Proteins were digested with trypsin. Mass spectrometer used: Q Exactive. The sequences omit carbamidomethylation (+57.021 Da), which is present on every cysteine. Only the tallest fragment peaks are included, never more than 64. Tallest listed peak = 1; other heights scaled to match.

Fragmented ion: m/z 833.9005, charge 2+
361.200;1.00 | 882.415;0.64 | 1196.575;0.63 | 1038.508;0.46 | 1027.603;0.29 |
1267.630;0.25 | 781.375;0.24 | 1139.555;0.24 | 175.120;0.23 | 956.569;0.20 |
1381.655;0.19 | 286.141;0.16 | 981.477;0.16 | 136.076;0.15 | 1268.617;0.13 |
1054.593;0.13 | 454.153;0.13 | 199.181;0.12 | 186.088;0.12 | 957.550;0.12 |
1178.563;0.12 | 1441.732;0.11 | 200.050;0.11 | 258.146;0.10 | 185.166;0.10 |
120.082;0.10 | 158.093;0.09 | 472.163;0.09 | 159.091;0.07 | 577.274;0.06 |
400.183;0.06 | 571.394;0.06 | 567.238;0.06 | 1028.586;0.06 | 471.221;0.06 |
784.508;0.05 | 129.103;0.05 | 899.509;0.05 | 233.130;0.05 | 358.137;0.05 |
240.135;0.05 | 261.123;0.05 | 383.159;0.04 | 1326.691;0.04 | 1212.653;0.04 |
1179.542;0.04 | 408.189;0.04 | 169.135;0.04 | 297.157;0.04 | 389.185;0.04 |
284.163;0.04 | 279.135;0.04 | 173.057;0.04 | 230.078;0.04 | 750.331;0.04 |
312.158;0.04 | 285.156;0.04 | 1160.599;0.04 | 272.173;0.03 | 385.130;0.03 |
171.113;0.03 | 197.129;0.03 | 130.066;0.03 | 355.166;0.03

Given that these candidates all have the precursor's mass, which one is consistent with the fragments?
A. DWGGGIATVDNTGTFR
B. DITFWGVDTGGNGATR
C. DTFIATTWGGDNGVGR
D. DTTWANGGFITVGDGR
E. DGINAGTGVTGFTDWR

(E)
Counting the matched b and y ions gives 1 for A, 1 for B, 1 for C, 1 for D and 15 for E.

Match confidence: 99%
Explained peaks:
120.082: Imm-F
158.093: y1-NH3
159.091: Imm-W
171.113: int GI
173.057: b2
175.120: y1
186.088: int NA
258.146: a3
285.156: int GIN
286.141: b3
361.200: y2
383.159: b4-NH3
400.183: b4
471.221: b5
577.274: y4
781.375: y6
882.415: y7
981.477: y8
1038.508: y9
1139.555: y10
1178.563: y11-H2O
1179.542: y11-NH3
1196.575: y11
1267.630: y12
1381.655: y13